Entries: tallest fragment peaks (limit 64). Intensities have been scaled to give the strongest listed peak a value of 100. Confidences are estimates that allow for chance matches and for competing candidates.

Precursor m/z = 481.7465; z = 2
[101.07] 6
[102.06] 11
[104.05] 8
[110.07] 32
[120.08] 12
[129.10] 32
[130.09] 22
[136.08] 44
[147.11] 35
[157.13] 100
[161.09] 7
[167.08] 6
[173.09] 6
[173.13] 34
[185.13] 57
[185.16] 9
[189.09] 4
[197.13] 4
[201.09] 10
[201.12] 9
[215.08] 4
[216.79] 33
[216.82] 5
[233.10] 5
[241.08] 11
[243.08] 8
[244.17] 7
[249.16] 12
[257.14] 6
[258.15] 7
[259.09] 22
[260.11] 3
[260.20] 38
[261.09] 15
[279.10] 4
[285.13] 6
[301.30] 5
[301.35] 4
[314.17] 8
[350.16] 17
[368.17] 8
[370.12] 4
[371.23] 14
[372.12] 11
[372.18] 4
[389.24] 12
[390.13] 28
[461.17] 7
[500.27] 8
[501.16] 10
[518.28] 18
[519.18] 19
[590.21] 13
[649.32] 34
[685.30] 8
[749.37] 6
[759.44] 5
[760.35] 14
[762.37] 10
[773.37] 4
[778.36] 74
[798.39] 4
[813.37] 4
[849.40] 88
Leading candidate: LAEMEEIK
Estimated confidence: very strong
PTMs: none | Molecular formula: C41H71N9O15S | Monoisotopic mass: 961.4790 Da | Mass error: -0.6 ppm | Explained intensity: 67% | Bond coverage: 7 of 7 | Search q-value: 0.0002 | Species: Mus musculus | Precursor neutral mass: 961.478 Da
Annotation: 102.06 is E immonium; 104.05 is M immonium; 129.10 is y1-H2O; 130.09 is y1-NH3; 147.11 is y1; 157.13 is a2; 173.09 is int. AE-CO; 185.13 is b2; 201.09 is int. AE; 233.10 is int. EM-CO; 241.08 is int. EE-H2O; 243.08 is int. EM-H2O; 259.09 is int. EE; 260.20 is y2; 261.09 is int. EM; 314.17 is b3; 371.23 is y3-H2O; 372.12 is int. EME-H2O; 372.18 is int. EEI; 389.24 is y3; 390.13 is int. EME; 461.17 is int. AEME; 500.27 is y4-H2O; 518.28 is y4; 519.18 is int. EMEE; 649.32 is y5; 760.35 is y6-H2O; 778.36 is y6; 849.40 is y7

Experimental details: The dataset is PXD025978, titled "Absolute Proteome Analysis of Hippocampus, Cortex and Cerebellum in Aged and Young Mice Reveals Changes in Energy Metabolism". The sample derives from Mus musculus. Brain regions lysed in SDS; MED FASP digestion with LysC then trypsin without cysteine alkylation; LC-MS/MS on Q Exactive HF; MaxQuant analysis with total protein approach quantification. The digesting enzyme was trypsin. These are HCD spectra acquired on Q Exactive HF.